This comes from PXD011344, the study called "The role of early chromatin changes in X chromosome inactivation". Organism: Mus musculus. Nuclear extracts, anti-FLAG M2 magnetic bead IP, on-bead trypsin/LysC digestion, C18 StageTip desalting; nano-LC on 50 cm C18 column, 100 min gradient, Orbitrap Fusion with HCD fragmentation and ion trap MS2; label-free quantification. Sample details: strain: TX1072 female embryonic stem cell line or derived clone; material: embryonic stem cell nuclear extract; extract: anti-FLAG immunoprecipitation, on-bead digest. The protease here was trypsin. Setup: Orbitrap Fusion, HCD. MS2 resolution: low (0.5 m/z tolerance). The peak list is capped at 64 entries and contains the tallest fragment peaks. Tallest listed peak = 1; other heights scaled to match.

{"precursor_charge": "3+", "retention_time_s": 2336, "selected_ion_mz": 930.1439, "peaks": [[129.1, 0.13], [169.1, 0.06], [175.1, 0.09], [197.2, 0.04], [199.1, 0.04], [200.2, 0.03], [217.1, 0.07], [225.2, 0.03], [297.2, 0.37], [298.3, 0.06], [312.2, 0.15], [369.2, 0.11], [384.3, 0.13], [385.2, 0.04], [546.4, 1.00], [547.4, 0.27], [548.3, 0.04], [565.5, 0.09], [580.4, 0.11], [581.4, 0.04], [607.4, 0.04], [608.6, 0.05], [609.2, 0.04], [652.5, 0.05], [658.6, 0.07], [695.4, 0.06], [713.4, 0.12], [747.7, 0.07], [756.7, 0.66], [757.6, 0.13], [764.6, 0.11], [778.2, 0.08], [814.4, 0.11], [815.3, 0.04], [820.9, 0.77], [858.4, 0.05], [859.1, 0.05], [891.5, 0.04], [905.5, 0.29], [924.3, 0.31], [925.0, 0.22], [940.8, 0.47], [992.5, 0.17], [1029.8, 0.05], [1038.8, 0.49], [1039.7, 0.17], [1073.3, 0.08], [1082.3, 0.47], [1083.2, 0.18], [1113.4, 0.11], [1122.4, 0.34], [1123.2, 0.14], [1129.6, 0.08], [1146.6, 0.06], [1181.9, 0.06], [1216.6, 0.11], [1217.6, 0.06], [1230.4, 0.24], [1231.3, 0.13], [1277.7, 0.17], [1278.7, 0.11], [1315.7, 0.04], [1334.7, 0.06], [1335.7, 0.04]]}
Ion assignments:
mz,ion
175.1,y1
312.2,y2
225.2,y3++
546.4,y4
905.5,y7
992.5,y8
1129.6,y9
565.5,y9++
1216.6,y10
1315.7,y11
658.6,y11++
756.7,y13++
940.8,y17++
1038.8,y19++
1082.3,y20++
764.6,y21+++
1181.9,y22++
217.1,b2
713.4,b7
1277.7,b13
1122.4,b22++
1073.3,y20-H2O++
199.1,b2-H2O
695.4,b7-H2O
891.5,b9-H2O
1113.4,b22-H2O++
1230.4,y23++ or b24-H2O++
924.3,precursor-H2O+++
547.4,y4 13C
1217.6,y10 13C
1278.7,b13 13C
Best match: ESIPAKSPVPGVDPVVSHSPFDPHHR
Confidence in the match: secure, 99%
PTMs: none
Mass error: +0.2 ppm
Bonds covered: 16 of 25
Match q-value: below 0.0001
Protein: Nuclear receptor corepressor 1 (Ncor1, Q5RIM6)
Residues: 1535-1560
Neutral mass: 2787.410 Da
Order not shown by the fragments: E1-S2, I3-P4, P8-V9, P10-D13, P14-V15, P20-D22